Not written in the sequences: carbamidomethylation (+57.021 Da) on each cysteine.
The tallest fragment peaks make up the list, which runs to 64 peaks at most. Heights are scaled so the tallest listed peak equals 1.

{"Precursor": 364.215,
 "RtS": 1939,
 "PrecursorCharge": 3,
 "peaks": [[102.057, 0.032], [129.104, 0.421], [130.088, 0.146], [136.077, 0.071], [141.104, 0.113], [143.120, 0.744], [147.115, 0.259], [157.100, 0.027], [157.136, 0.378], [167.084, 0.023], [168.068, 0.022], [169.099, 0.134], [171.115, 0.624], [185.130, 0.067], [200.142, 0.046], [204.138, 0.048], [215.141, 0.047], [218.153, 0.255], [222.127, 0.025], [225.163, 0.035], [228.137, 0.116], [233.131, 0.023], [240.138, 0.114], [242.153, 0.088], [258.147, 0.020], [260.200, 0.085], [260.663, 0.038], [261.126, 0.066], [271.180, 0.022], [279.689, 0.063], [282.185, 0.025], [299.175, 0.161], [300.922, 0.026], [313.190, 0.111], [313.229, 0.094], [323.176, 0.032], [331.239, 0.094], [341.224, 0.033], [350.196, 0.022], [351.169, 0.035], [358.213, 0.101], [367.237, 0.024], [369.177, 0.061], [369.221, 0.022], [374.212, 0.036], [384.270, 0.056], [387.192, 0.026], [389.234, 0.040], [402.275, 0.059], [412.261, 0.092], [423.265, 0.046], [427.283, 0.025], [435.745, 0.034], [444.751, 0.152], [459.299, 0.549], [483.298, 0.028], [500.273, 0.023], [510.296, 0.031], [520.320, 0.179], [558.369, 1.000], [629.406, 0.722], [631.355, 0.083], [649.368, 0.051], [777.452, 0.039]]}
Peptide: AIEKEPYLK
Estimated confidence: low, 50%
Alternative assignments: ALEKEPYLK, low, 50%
The I/L forms fit the peaks equally well.
Labelled peaks (top candidate): 102.057 immonium E; 129.104 y1-H2O; 130.088 y1-NH3; 136.077 immonium Y; 147.115 y1; 157.136 a2; 185.130 b2; 260.200 y2; 260.663 y4++; 358.213 p-H2O+++; 374.212 int PYL; 387.192 int EKE; 389.234 y6++; 423.265 y3; 444.751 y7-H2O++; 500.273 int IEKE; 510.296 y8++; 520.320 y4; 631.355 y5-H2O; 649.368 y5; 777.452 y6
Probably mixed in: VAVGAIAK (2+), giving 171.115 b2; 218.153 y2; 331.239 y3; 402.275 y4; 459.299 y5; 558.369 y6; 629.406 y7

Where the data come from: Experimental condition: material: bacterial cells; medium: meat simulation medium; time: exponential growth phase. Proteolytic enzyme: trypsin. Which instrument and fragmentation? Q Exactive HF-X and HCD.